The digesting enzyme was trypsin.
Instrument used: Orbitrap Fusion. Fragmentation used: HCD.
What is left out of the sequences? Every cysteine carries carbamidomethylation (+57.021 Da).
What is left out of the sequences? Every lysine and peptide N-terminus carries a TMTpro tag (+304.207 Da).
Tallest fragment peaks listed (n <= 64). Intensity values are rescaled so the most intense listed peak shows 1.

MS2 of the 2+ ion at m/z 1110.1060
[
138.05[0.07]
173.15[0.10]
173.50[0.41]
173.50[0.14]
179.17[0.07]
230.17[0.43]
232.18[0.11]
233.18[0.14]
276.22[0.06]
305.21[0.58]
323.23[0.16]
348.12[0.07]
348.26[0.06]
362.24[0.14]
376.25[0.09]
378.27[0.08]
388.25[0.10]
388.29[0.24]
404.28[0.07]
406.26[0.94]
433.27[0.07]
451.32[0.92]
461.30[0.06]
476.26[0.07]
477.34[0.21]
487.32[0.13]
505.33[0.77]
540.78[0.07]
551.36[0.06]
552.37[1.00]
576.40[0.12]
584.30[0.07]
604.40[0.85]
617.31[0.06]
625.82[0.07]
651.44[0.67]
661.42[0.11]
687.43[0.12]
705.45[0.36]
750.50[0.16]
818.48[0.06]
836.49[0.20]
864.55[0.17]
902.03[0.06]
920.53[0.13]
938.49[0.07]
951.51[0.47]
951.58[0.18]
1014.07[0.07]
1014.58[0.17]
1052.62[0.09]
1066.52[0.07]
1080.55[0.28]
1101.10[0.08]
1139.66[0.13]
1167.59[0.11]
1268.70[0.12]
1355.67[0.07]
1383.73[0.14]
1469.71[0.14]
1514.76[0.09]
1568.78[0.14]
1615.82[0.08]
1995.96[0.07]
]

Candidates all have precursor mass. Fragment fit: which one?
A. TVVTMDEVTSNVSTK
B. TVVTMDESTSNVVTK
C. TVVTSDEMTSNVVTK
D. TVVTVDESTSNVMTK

The peptide is TVVTMDESTSNVVTK (B). Matched b and y ions stand at 14 for A, 23 for B, 17 for C and 8 for D.

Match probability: 0.99
Peak labels: whole tag (305.21), int(TMD) (348.12), a1 (378.27), b1 (406.26), y1 (451.32), a2 (477.34), b2-H2O (487.32), b2 (505.33), y2 (552.37), a3 (576.40), b3 (604.40), y3 (651.44), b4-H2O (687.43), b4 (705.45), y4 (750.50), b5-H2O (818.48), b5 (836.49), y5 (864.55), b6 (951.51), y6 (951.58), y7 (1052.62), b7 (1080.55), prec-H2O(2+) (1101.10), y8 (1139.66), b8 (1167.59), y9 (1268.70), b10 (1355.67), y10 (1383.73), b11 (1469.71), y11 (1514.76), b12 (1568.78), y12 (1615.82)